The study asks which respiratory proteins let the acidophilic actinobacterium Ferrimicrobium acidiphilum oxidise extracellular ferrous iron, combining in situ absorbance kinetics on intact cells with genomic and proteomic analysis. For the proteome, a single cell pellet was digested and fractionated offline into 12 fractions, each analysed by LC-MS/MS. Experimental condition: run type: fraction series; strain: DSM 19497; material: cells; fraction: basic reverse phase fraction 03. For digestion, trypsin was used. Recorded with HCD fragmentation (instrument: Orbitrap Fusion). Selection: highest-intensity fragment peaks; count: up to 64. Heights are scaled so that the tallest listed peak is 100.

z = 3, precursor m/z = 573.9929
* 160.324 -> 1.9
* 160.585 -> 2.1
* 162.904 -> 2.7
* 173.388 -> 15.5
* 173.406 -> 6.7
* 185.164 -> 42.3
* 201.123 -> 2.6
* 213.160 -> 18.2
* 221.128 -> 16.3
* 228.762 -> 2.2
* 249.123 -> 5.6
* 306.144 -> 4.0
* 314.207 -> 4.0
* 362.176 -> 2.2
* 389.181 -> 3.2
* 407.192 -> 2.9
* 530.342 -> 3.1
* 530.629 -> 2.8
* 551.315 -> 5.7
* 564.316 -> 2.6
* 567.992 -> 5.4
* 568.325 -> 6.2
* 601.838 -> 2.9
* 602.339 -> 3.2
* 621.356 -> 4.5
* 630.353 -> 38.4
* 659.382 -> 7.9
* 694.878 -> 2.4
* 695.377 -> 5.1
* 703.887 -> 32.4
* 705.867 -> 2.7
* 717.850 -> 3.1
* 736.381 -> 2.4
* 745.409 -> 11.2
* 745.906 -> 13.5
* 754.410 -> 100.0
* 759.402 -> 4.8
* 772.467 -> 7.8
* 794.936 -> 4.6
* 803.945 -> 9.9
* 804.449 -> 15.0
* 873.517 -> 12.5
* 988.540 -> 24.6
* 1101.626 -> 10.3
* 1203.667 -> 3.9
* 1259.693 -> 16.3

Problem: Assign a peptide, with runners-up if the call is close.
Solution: IVTFGTLDTLENLRK
Chance of being right: 99%

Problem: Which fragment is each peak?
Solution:
* 185.164 = a2
* 201.123 = VT internal
* 213.160 = b2
* 221.128 = TF-CO internal
* 249.123 = TF internal
* 306.144 = TFG internal
* 314.207 = b3
* 407.192 = TFGT internal
* 530.342 = y4
* 551.315 = y9++
* 567.992 = parent-H2O+++
* 568.325 = parent-NH3+++
* 601.838 = y10++
* 602.339 = y10++ M+1
* 630.353 = y11++
* 659.382 = y5
* 694.878 = y12-H2O++
* 695.377 = y12-NH3++
* 703.887 = y12++
* 745.409 = y13-H2O++
* 745.906 = y13-NH3++
* 754.410 = y13++
* 772.467 = y6
* 794.936 = y14-H2O++
* 803.945 = y14++
* 804.449 = y14++ M+1
* 873.517 = y7
* 988.540 = y8
* 1101.626 = y9
* 1259.693 = y11

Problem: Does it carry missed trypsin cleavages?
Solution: The enzyme failed to cut after R14, giving a count of 1.

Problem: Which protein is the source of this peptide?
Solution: DegV domain-containing protein (FEAC_18170, A0A0D8FT53), residues 154 to 168.